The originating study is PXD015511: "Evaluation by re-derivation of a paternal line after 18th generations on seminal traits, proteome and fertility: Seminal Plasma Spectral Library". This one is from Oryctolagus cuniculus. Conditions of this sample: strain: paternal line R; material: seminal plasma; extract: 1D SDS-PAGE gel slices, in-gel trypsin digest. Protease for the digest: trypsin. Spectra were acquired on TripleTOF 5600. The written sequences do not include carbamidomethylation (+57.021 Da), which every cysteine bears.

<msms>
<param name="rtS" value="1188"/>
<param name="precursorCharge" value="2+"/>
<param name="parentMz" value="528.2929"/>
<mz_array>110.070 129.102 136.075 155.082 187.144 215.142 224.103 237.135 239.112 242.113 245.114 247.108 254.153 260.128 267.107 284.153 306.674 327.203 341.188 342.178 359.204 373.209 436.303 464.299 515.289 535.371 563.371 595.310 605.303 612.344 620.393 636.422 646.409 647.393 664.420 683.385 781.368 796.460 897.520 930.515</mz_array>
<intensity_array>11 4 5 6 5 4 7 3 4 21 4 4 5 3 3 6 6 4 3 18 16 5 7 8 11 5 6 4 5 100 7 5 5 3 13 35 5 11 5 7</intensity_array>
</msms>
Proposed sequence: ASTLASGVPPR
Assignment confidence: 90%
Chemical formula: C45H78N14O15
Matched intensity: 53%
Observed mass: 1054.571 Da
Residues the ladder does not order: A1-S2, S6-R11
Peak annotations: int(TL-CO) 187.14 | int(TL) 215.14 | b3-H2O+ 242.11 | int(GVP) 254.15 | b3+ 260.13 | y6++ 306.67 | b4+ 373.21 | y6-NH3+ 595.31 | y6+ 612.34 | y7+ 683.39 | y8+ 796.46 | y9+ 897.52